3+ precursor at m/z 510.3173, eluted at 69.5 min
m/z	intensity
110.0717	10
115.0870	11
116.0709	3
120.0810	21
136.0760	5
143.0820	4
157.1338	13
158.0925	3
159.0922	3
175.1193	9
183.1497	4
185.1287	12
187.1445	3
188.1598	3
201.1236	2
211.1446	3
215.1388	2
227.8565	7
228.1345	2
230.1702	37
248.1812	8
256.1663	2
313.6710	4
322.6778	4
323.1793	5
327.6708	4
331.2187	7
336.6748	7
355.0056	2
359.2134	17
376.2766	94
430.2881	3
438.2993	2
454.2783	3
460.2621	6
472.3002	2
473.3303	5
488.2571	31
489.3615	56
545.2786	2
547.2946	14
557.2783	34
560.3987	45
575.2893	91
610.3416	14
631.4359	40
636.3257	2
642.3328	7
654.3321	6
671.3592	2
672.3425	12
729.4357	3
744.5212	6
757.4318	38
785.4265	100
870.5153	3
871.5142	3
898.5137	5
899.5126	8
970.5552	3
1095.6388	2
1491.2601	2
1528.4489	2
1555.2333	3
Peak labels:
y1: 376.2766
y2: 489.3615
y3: 560.3987
y4: 631.4359
y5: 744.5212
b1: 359.2134
b2: 488.2571
b3: 575.2893
b4: 672.3425
b5: 785.4265
b6: 898.5137
b3-H2O: 557.2783
b4-H2O: 654.3321
a1: 331.2187
a2: 460.2621
a3: 547.2946
a5: 757.4318
a6: 870.5153
AA-CO internal: 115.0870
AA internal: 143.0820
IA-CO internal: 157.1338
PL-CO internal: 183.1497
IA internal: 185.1287
PL internal: 211.1446
IAA internal: 256.1663
intact tag: 230.1702
a6 isotope: 871.5142
Best candidate: [TMT6plex]-EESPLIAAIK[TMT6plex] (very strong)
Modifications: a TMT 6/10/11-plex tag on the N-terminus and a TMT 6/10/11-plex tag on K10
Molecular formula: C64[13C]8H123N13[15N]2O20
Precursor error: +1.5 ppm
Explained intensity: 80%
Backbone bonds with an ion: 9 of 9
Source protein: Malic enzyme (Men-b, Q9VB69)
Protein's organism: Drosophila melanogaster
Residues whose order the peaks leave open: none

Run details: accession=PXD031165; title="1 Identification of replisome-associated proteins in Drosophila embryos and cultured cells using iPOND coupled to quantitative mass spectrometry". The specimen is from Drosophila melanogaster. Conditions of this sample: extract: iPOND streptavidin pull-down of EdU-labelled nascent chromatin; multiplexed conditions: EdU pulse and thymidine chase replicates. Cleaved with trypsin. These are HCD spectra.